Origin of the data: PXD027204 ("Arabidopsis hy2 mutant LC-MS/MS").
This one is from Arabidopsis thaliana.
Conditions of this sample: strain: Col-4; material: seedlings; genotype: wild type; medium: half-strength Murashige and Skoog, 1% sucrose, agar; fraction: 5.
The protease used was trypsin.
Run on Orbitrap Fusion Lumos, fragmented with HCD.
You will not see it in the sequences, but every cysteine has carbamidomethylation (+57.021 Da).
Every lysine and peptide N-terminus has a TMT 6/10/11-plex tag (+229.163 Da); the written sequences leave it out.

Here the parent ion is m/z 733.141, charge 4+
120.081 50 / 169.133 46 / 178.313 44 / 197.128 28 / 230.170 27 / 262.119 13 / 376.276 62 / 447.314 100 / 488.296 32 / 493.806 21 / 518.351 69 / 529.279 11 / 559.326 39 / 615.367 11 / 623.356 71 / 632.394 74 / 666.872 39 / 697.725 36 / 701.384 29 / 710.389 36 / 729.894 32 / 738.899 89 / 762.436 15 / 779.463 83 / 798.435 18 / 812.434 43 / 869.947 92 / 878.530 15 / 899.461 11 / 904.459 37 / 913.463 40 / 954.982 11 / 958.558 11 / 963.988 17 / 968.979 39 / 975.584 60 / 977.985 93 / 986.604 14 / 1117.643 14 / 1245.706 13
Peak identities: 376.28 y(1) | 447.31 y(2) | 518.35 y(3) | 632.39 y(4) | 779.46 y(5) | 878.53 y(6) | 975.58 y(7) | 488.30 y(7)++ | 986.60 b(5) | 493.81 b(5)++ | 1117.64 b(6) | 559.33 b(6)++ | 1245.71 b(7) | 623.36 b(7)++ | 666.87 b(8)++ | 710.39 b(9)++ | 738.90 b(10)++ | 812.43 b(11)++ | 869.95 b(12)++ | 913.46 b(13)++ | 977.99 b(14)++ | 615.37 y(4)-NH3 | 762.44 y(5)-NH3 | 958.56 y(7)-NH3 | 701.38 b(9)-H2O++ | 729.89 b(10)-H2O++ | 904.46 b(13)-H2O++ | 968.98 b(14)-H2O++ | 169.13 int PV-CO | 197.13 int PV | 262.12 int FN | 529.28 int PVFNA | 120.08 imm F | 230.17 whole tag
Assignment: KAQEAMQSSGFDSEPVFNAAK
Match probability: 99%
Mods: only the fixed ones; Chemical formula: C120[13C]12H208N29[15N]3O40S; Calculated mass: 2928.5260 Da; Bonds covered: 16 of 20; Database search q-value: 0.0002; Observed mass: 2928.535 Da; Stretches of unproven order: K1-A5